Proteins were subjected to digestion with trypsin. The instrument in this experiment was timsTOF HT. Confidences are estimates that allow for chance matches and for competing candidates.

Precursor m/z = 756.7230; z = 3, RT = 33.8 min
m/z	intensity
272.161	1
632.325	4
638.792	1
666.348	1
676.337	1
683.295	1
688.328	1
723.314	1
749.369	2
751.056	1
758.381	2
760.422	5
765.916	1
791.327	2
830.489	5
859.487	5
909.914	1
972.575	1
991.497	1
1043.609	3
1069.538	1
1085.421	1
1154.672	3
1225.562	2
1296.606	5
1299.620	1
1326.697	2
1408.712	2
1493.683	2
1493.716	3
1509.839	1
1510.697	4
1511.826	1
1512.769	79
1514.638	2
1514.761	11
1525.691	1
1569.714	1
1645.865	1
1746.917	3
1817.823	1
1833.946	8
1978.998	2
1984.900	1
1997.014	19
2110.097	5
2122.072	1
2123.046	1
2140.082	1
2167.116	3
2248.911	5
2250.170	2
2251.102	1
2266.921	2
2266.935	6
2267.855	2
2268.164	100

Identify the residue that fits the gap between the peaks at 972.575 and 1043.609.
The gap comes to 71.034. The residue that fits is alanine (A), residue mass 71.037.

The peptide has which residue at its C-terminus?
K, lysine.

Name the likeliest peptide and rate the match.
TGIYSTDKETEAIVKEEVQK
Estimated probability: 99%

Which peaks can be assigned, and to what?
272.161 → b3
632.325 → y5
751.056 → p-NH3^3
760.422 → y6
859.487 → y7
972.575 → y8
1043.609 → y9
1225.562 → b11
1296.606 → b12
1645.865 → y14
1746.917 → y15
1833.946 → y16
1978.998 → y17-H2O
1997.014 → y17
2110.097 → y18
2122.072 → b19
2167.116 → y19
2268.164 → p

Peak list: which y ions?
y5, y6, y7, y8, y9, y14, y15, y16, y17, y18 and y19.

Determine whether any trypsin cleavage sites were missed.
2 altogether: after K8 and K15.

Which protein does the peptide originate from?
Multifunctional fusion protein (msrB, A0A3M7LAR2), residues 141 to 160.

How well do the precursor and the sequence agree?
theoretical_mz=756.7250; error=-2.7 ppm.